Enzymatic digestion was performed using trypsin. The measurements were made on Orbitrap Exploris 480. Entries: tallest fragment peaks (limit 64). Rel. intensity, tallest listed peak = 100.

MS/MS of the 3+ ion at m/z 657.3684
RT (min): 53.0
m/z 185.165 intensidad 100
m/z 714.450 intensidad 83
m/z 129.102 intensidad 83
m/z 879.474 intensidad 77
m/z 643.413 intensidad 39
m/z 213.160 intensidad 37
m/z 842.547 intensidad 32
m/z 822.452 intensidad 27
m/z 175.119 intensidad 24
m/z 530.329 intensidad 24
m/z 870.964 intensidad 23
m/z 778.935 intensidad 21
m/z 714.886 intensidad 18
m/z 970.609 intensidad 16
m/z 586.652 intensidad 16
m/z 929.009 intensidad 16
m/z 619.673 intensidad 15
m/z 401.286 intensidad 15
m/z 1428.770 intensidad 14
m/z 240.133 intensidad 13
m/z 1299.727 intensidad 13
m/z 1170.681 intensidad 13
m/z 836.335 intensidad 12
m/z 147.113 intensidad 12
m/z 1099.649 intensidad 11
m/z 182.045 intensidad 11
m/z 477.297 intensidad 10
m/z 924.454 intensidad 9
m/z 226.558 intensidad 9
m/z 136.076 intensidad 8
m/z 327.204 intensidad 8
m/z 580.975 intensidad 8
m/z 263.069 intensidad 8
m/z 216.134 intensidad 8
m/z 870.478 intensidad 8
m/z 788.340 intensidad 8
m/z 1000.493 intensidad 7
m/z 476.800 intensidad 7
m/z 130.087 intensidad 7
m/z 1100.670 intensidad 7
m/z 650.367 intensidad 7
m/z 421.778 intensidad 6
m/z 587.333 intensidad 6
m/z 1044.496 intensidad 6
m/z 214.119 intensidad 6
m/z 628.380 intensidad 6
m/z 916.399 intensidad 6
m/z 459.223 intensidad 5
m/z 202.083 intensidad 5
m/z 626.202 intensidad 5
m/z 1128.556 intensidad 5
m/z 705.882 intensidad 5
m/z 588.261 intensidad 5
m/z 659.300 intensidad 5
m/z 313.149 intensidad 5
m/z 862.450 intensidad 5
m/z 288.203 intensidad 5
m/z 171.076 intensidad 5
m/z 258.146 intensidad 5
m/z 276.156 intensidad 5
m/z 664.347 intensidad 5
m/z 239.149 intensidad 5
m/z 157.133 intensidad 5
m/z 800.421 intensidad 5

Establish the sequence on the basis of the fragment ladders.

Precursor at m/z 657.3684 and 3+, hence neutral mass 1969.083 Da.

y series (read from the C-terminus; start 19.018, water plus a proton):
y1 175.119: +156.101 = R
y2 288.203: +113.084 = L/I
y3 401.286: +113.083 = L/I
y4 530.329: +129.043 = E
y5 643.413: +113.084 = L/I
y6 714.450: +71.037 = A
y7 842.547: +128.097 = K
y8 970.609: +128.062 = Q
y9 1099.649: +129.040 = E
y10 1170.681: +71.032 = A
y11 1299.727: +129.046 = E
y12 1428.770: +129.043 = E
Step from the last y ion to MH+: 541.32 = a stretch of undetermined residues

Beginning at a proton (1.007), read the b ions from the N-terminus:
b2 213.160: +212.153 = maybe L/I + V; order not shown
b3 327.204: +114.044 = N
b(n) 800.421: +473.217 = a stretch of undetermined residues
b(n) 1000.493: +200.072 = maybe A + E; order not shown
b(n) 1128.556: +128.063 = Q

Joining the ladders at b 327.204 and y 1428.770: 215.12 = maybe K + S; order not shown

Together the steps give [212.153 Da]N[215.12 Da]EEAEQKALELLR, with each open stretch written as its mass. Read L as L or I.

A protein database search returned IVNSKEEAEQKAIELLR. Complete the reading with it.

- IV: calculated 212.152, observed 212.153
- SK: calculated 215.127, observed 215.12
The whole peptide comes to 1969.084 Da, against 1969.083 measured.

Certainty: almost certain
Ions assigned: 175.12 y1 | 288.20 y2 | 401.29 y3 | 530.33 y4 | 643.41 y5 | 714.45 y6 | 842.55 y7 | 421.78 y7^2 | 970.61 y8 | 1099.65 y9 | 1170.68 y10 | 1299.73 y11 | 650.37 y11^2 | 1428.77 y12 | 714.89 y12^2 | 778.94 y13^2 | 822.45 y14^2 | 879.47 y15^2 | 586.65 y15^3 | 929.01 y16^2 | 619.67 y16^3 | 213.16 b2 | 327.20 b3 | 800.42 b7 | 1000.49 b9 | 1128.56 b10 | 664.35 b12^2 | 476.80 y8-H2O^2 | 477.30 y8-NH3^2 | 705.88 y12-H2O^2 | 870.96 y15-NH3^2 | 185.17 a2 | 202.08 internal NS | 214.12 internal VN | 216.13 internal SK | 240.13 internal KE-H2O | 258.15 internal KE | 459.22 internal NSKE